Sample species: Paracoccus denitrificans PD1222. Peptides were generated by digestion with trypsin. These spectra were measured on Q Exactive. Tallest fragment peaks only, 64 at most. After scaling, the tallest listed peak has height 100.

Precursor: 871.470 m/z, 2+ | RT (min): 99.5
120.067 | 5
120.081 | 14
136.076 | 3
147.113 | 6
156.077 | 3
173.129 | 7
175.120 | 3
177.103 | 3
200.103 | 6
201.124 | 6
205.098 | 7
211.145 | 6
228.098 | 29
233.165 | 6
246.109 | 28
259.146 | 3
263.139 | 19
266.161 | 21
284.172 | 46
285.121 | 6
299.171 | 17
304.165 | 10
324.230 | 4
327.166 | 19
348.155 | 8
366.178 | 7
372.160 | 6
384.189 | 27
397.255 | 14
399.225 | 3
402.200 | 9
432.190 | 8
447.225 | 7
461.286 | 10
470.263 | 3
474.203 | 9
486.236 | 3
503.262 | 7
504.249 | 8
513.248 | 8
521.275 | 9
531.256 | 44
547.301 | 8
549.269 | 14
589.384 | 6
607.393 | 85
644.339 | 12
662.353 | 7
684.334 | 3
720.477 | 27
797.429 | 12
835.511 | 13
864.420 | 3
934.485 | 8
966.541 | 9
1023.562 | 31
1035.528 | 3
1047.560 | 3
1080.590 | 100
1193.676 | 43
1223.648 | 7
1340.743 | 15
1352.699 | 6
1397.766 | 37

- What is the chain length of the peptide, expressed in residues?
  Number of residues: 17.

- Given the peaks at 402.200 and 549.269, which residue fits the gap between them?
  The separation is 147.069, consistent with phenylalanine (F) at residue mass 147.068.

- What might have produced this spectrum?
  1. SGTVGFIGGMDIPLIHK: high

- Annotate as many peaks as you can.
  y1+: 147.11
y2+: 284.17
y3+: 397.26
y5+: 607.39
y6+: 720.48
y7+: 835.51
y8+: 966.54
y9+: 1023.56
y10+: 1080.59
y11+: 1193.68
y12+: 1340.74
y13+: 1397.77
b3+: 246.11
b5+: 402.20
b6+: 549.27
b7+: 662.35
y2-H2O+: 266.16
b3-H2O+: 228.10
b4-H2O+: 327.17
b5-H2O+: 384.19
b6-H2O+: 531.26
b7-H2O+: 644.34
a6+: 521.28
TV-CO internal: 173.13
GF-CO internal: 177.10
TV internal: 201.12
GF internal: 205.10
IP internal: 211.15
VGF internal: 304.17
IPL internal: 324.23
PLIH internal: 461.29
F immonium: 120.08

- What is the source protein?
  Nucleoside-binding protein (Pden_0528, A1AZE6), residues 142 to 158.

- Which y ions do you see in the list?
  y1, y2, y3, y5, y6, y7, y8, y9, y10, y11, y12 and y13.